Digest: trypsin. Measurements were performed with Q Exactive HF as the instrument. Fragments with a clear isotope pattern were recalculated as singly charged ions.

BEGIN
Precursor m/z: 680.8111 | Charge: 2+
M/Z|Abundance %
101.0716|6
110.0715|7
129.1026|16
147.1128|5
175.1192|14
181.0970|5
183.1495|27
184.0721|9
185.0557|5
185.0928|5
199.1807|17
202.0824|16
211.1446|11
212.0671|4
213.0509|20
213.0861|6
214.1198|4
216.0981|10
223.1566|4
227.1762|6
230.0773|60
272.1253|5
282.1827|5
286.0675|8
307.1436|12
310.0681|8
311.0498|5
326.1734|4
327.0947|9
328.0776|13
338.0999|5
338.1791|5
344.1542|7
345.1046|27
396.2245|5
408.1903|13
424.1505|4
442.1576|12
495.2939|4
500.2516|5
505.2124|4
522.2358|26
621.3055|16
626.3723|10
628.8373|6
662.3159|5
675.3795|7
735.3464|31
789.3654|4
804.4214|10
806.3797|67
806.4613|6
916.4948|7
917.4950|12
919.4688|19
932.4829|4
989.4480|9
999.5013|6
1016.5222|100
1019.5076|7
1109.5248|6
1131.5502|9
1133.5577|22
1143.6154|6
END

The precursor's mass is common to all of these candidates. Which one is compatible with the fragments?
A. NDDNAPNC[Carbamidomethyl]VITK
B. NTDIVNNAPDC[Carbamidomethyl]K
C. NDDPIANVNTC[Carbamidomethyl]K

NDDPIANVNTC[Carbamidomethyl]K, labeled C. Matched ions (b and y): 5 for A, 3 for B and 13 for C.

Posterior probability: 0.99
Interpreted peaks:
147.1128 y1
307.1436 y2
408.1903 y3
522.2358 y4
621.3055 y5
735.3464 y6
806.3797 y7
919.4688 y8
1016.5222 y9
1131.5502 y10
230.0773 b2
345.1046 b3
442.1576 b4
129.1026 y1-H2O
505.2124 y4-NH3
789.3654 y7-NH3
999.5013 y9-NH3
500.2516 y9-NH3++
212.0671 b2-H2O
213.0509 b2-NH3
327.0947 b3-H2O
328.0776 b3-NH3
424.1505 b4-H2O
202.0824 a2
183.1495 PI-CO internal
185.0928 DP-CO internal
211.1446 PI internal
213.0861 DP internal
214.1198 NV internal
216.0981 NT internal
282.1827 PIA internal
326.1734 DPI internal
396.2245 PIAN internal
495.2939 PIANV internal